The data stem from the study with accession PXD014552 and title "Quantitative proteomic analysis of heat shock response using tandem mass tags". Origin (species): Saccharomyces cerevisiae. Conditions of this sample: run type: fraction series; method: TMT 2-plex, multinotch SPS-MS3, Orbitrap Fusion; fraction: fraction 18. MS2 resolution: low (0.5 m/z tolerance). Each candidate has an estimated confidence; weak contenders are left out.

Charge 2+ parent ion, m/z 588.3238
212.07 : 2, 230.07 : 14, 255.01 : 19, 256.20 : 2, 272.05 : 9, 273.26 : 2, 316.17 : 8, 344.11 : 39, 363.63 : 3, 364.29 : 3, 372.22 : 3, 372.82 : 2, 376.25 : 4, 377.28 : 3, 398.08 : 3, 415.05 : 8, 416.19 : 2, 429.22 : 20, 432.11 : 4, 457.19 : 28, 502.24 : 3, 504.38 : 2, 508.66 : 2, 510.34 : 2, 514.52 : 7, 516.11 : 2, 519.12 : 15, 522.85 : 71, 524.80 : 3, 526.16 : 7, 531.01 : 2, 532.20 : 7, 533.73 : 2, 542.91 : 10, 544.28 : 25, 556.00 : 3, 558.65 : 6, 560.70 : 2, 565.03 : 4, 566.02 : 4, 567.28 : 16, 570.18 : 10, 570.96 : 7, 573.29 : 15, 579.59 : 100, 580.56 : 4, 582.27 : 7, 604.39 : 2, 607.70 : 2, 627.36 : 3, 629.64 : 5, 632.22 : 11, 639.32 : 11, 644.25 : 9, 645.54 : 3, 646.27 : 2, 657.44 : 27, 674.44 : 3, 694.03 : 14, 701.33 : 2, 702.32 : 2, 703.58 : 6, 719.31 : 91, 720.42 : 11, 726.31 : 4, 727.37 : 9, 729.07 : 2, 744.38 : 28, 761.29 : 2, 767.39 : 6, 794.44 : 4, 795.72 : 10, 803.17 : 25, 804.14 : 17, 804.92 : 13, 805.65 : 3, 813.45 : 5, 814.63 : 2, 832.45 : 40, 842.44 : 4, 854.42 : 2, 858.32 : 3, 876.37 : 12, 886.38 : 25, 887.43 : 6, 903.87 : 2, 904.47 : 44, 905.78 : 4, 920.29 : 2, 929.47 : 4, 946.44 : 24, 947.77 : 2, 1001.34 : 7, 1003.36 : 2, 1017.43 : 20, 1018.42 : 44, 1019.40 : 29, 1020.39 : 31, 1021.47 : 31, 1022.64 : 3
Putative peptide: (+229.16)-NISISC(+57.02)PR [confident, 99%]
Modified residues: a TMT 6/10/11-plex tag on the N-terminus and carbamidomethylation on C6 | Chemical formula: C46[13C]4H87N14[15N]O15S | Precursor mass error: -0.1 ppm | Share of listed intensity explained: 50% | Source protein: Nucleolar complex protein 14 (NOP14, Q99207) | Location: 375-382 | Taxon: Saccharomyces cerevisiae | Residues whose order the peaks leave open: none
Fragment assignments: {"272.05": "y2", "432.11": "y3", "519.12": "y4", "632.22": "y5", "719.31": "y6", "832.45": "y7", "344.11": "b1", "457.19": "b2", "544.28": "b3", "657.44": "b4", "744.38": "b5", "904.47": "b6", "1001.34": "b7", "255.01": "y2-NH3", "415.05": "y3-NH3", "502.24": "y4-NH3", "701.33": "y6-H2O", "526.16": "b3-H2O", "639.32": "b4-H2O", "726.31": "b5-H2O", "727.37": "b5-NH3", "886.38": "b6-H2O", "316.17": "a1", "429.22": "a2", "579.59": "p-H2O(2+)", "416.19": "y3-NH3+i", "720.42": "y6+i"}